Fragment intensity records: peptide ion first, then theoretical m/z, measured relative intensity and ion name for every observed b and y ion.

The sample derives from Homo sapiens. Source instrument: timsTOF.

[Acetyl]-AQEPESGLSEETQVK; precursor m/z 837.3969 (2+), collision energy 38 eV
    {371.1561, 70.61} "b3+"
    {374.2398, 100.00} "y3+"
    {597.2515, 65.87} "b5+"
    {604.3301, 56.49} "y5+"
    {684.2835, 83.54} "b6+"
    {820.4047, 41.19} "y7+"
    {854.3890, 39.99} "b8+"
    {990.5102, 58.84} "y9+"
    {1077.5422, 62.35} "y10+"
    {1303.6376, 38.82} "y12+"
    {1432.6802, 75.29} "y13+"

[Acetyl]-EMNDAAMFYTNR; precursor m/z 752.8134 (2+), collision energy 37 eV
    {289.1619, 18.44} "y2+"
    {303.1009, 16.30} "b2+"
    {390.2096, 31.81} "y3+"
    {417.1439, 8.07} "b3+"
    {532.1708, 47.90} "b4+"
    {553.2729, 66.41} "y4+"
    {603.2079, 12.72} "b5+"
    {674.2450, 31.96} "b6+"
    {700.3413, 75.34} "y5+"
    {805.2855, 9.44} "b7+"
    {831.3818, 100.00} "y6+"
    {902.4189, 62.99} "y7+"
    {952.3539, 3.65} "b8+"
    {973.4560, 33.81} "y8+"
    {1088.4829, 21.45} "y9+"
    {1115.4172, 4.64} "b9+"
    {1202.5259, 34.16} "y10+"
    {1333.5664, 3.57} "y11+"

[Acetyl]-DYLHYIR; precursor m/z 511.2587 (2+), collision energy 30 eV
    {288.2030, 28.37} "y2+"
    {321.1081, 24.71} "b2+"
    {451.2664, 83.15} "y3+"
    {571.2511, 21.37} "b4+"
    {588.3253, 100.00} "y4+"
    {701.4093, 77.98} "y5+"
    {734.3144, 7.51} "b5+"
    {847.3985, 9.52} "b6+"
    {864.4727, 12.02} "y6+"

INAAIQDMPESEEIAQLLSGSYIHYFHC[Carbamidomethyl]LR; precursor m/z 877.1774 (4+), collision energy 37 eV
    {228.1343, 26.78} "b2+"
    {299.1714, 21.94} "b3+"
    {370.2085, 34.69} "b4+"
    {483.2926, 28.32} "b5+"
    {516.7452, 26.03} "y7++"
    {585.2926, 15.82} "y4+"
    {611.3511, 39.04} "b6+"
    {698.3350, 25.76} "y10++"
    {726.3781, 26.54} "b7+"
    {726.8457, 10.21} "y11++"
    {732.3610, 15.82} "y5+"
    {770.3617, 36.23} "y12++"
    {826.9037, 51.51} "y13++"
    {857.4186, 25.51} "b8+"
    {883.4458, 7.14} "y14++"
    {895.4243, 8.42} "y6+"
    {947.4750, 100.00} "y15++"
    {982.9936, 25.51} "y16++"
    {1032.4833, 25.00} "y7+"
    {1039.5356, 19.64} "y17++"
    {1104.0570, 34.18} "y18++"
    {1168.5782, 16.08} "y19++"
    {1212.0942, 23.73} "y20++"
    {1299.5885, 21.68} "b12+"
    {1325.1420, 27.54} "y22++"
    {1428.6311, 20.41} "b13+"
    {1512.2050, 22.96} "y25++"
    {1612.7523, 13.27} "b15+"

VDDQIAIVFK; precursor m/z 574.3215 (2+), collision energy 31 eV
    {294.1812, 73.29} "y2+"
    {330.1296, 91.11} "b3+"
    {393.2496, 85.16} "y3+"
    {458.1881, 51.46} "b4+"
    {506.3337, 30.69} "y4+"
    {577.3708, 61.38} "y5+"
    {642.3093, 38.62} "b6+"
    {690.4549, 30.69} "y6+"
    {755.3934, 39.60} "b7+"
    {818.5134, 85.16} "y7+"
    {933.5404, 100.00} "y8+"
    {1048.5674, 68.31} "y9+"

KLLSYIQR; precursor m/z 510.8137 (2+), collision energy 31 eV
    {242.1863, 20.91} "b2+"
    {303.1775, 22.50} "y2+"
    {355.2704, 46.83} "b3+"
    {416.2616, 36.13} "y3+"
    {579.3250, 22.73} "y4+"
    {605.3657, 23.86} "b5+"
    {666.3569, 67.72} "y5+"
    {779.4410, 100.00} "y6+"
    {846.5084, 20.91} "b7+"
    {892.5251, 82.71} "y7+"

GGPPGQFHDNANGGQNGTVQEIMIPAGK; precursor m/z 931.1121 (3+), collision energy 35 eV
    {275.1714, 64.75} "y3+"
    {372.2242, 94.97} "y4+"
    {485.3082, 64.75} "y5+"
    {616.3487, 43.90} "y6+"
    {679.3608, 58.98} "y13++"
    {717.8109, 58.98} "b15++"
    {729.4327, 41.72} "y7+"
    {743.3901, 50.34} "y14++"
    {771.9009, 35.96} "y15++"
    {774.8323, 38.84} "b16++"
    {778.3631, 64.01} "b8+"
    {803.3431, 56.10} "b17++"
    {853.8669, 56.84} "b18++"
    {858.4753, 49.63} "y8+"
    {893.3900, 58.25} "b9+"
    {967.4304, 37.40} "b20++"
    {986.5339, 49.63} "y9+"
    {1007.4330, 38.13} "b10+"
    {1078.4701, 56.10} "b11+"
    {1085.6023, 31.67} "y10+"
    {1088.4938, 53.96} "b22++"
    {1154.0140, 92.09} "b23++"
    {1210.5560, 100.00} "b24++"
    {1213.5795, 50.34} "y23++"
    {1243.6715, 48.93} "y12+"
    {1290.6166, 51.07} "y25++"
    {1306.5559, 35.96} "b14+"